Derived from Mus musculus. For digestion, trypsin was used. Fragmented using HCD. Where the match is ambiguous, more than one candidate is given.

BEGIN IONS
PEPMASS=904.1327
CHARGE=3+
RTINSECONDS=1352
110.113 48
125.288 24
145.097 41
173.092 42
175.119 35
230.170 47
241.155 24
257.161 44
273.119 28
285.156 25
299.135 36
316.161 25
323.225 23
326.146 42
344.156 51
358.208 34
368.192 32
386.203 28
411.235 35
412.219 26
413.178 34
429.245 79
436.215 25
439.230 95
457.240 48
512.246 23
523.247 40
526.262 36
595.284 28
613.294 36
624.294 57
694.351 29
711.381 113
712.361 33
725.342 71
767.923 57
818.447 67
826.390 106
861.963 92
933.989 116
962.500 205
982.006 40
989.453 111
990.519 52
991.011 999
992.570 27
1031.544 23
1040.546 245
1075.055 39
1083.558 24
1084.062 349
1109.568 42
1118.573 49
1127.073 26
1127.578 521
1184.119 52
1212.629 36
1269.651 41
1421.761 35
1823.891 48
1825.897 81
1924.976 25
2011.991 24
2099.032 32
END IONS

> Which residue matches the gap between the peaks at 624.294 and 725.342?
The step is 101.048; threonine (T) has residue mass 101.048 and matches it.

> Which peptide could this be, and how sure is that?
1. ATGGGLSSVGGGSSTIK(tmtpro)YTTTSSSSR	0.99

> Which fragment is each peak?
175.119 y_1, 436.215 y_4, 523.247 y_5, 624.294 y_6, 725.342 y_7, 826.390 y_8, 989.453 y_9, 1421.761 y_10, 711.381 y_10++, 767.923 y_11++, 818.447 y_12++, 861.963 y_13++, 933.989 y_15++, 962.500 y_16++, 991.011 y_17++, 1040.546 y_18++, 1084.062 y_19++, 1127.578 y_20++, 1184.119 y_21++, 1212.629 y_22++, 1269.651 y_24++, 173.092 b_2, 344.156 b_5, 457.240 b_6, 982.006 y_17-H2O++, 1031.544 y_18-H2O++, 1075.055 y_19-H2O++, 1118.573 y_20-H2O++, 326.146 b_5-H2O, 439.230 b_6-H2O, 526.262 b_7-H2O, 613.294 b_8-H2O, 712.361 b_9-H2O, 145.097 a_2, 316.161 a_5, 429.245 a_6, 273.119 internal-TGGG, 285.156 internal-GGGL

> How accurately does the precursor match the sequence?
The theoretical value, m/z 904.1320, yields a relative error of +0.8 ppm.

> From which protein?
Keratin, type II cytoskeletal 6B (KRT6B, P04259, Homo sapiens), residues 534 to 559.

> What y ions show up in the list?
y1, y4, y5, y6, y7, y8, y9, y10, y11, y12, y13, y15, y16, y17, y18, y19, y20, y21, y22 and y24.

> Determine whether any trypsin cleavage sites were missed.
Count: 1. Location: after K17.